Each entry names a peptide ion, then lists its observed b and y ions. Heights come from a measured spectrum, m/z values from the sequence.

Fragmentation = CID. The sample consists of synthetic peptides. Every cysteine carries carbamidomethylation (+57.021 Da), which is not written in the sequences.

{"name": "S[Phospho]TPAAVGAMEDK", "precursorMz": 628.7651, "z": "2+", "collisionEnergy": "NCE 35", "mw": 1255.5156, "peak_list": [[262.1397,40,"y2"],[269.0533,40,"b2"],[366.1061,30,"b3"],[375.1786,10,"y7++"],[391.1823,50,"y3"],[410.6971,170,"y8++"],[437.1432,40,"b4"],[494.7420,1000,"y10++"],[508.1803,120,"b5"],[522.2228,140,"y4"],[545.2659,20,"y11++"],[593.2599,130,"y5"],[607.2487,220,"b6"],[650.2814,630,"y6"],[735.3073,20,"b8"],[749.3498,370,"y7"],[820.3869,150,"y8"],[891.4241,100,"y9"],[988.4768,230,"y10"],[995.3904,20,"b10"],[1110.4174,30,"b11"]]}

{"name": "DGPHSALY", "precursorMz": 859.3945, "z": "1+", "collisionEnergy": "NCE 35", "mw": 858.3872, "peak_list": [[407.1674,70,"b4"],[494.1994,110,"b5"],[565.2365,290,"b6"],[590.2933,100,"y5"],[678.3206,1000,"b7"],[687.3461,80,"y6"],[744.3675,510,"y7"]]}

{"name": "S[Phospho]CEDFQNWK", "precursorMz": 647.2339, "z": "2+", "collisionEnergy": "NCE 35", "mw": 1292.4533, "peak_list": [[288.1505,70,"y4++"],[328.0363,150,"b2"],[333.1921,510,"y2"],[361.6847,40,"y5++"],[419.1981,120,"y6++"],[447.2350,860,"y3"],[457.0789,300,"b3"],[483.7194,100,"y7++"],[563.7347,110,"y8++"],[572.1058,350,"b4"],[575.2936,1000,"y4"],[719.1743,140,"b5"],[722.3621,520,"y5"],[837.3890,680,"y6"],[847.2328,180,"b6"],[961.2758,200,"b7"],[966.4316,220,"y7"],[1147.3551,220,"b8"]]}

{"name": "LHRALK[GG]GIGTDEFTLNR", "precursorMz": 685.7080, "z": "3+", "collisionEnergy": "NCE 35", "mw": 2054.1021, "peak_list": [[201.6266,10,"y3++"],[239.6479,62,"b4++"],[251.1503,103,"b2"],[252.1505,31,"y4++"],[289.1619,62,"y2"],[296.1899,21,"b5++"],[325.6847,31,"y5++"],[390.2060,206,"y6++"],[402.2459,165,"y3"],[407.2514,93,"b3"],[417.2589,361,"b6++"],[445.7696,340,"b7++"],[447.7194,31,"y7++"],[478.2885,82,"b4"],[498.2433,62,"y8++"],[502.3116,1000,"b8++"],[503.2936,794,"y4"],[526.7540,62,"y9++"],[530.8223,351,"b9++"],[581.3462,216,"b10++"],[583.2960,144,"y10++"],[591.3726,649,"b5"],[611.8068,216,"y11++"],[638.8597,536,"b11++"],[650.3621,742,"y5"],[703.3810,371,"b12++"],[732.8757,144,"y12++"],[776.9152,402,"b13++"],[779.4046,320,"y6"],[789.4177,72,"y13++"],[824.9363,113,"y14++"],[827.4390,144,"b14++"],[833.5104,711,"b6"],[883.9810,155,"b15++"],[890.5319,557,"b7"],[894.4316,361,"y7"],[902.9869,258,"y15++"],[941.0025,196,"b16++"],[971.5163,525,"y16++"],[995.4792,175,"y8"],[1003.6160,268,"b8"],[1052.5007,639,"y9"],[1060.6375,21,"b9"],[1161.6851,10,"b10"],[1165.5848,41,"y10"],[1222.6062,124,"y11"]]}

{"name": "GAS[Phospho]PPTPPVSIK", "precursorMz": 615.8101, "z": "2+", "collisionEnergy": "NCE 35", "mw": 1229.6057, "peak_list": [[260.1969,40,"y2"],[296.0642,110,"b3"],[347.2289,100,"y3"],[371.2289,20,"y7++"],[393.1170,10,"b4"],[419.7553,50,"y8++"],[446.2973,20,"y4"],[468.2816,590,"y9++"],[543.3501,90,"y5"],[551.7808,100,"y10++"],[587.2994,1000,"y11++"],[591.2174,170,"b6"],[640.4028,390,"y6"],[688.2702,20,"b7"],[741.4505,110,"y7"],[785.3229,40,"b8"],[838.5033,120,"y8"],[884.3914,40,"b9"],[935.5560,240,"y9"],[971.4234,10,"b10"],[1084.5074,30,"b11"],[1102.5544,20,"y10"]]}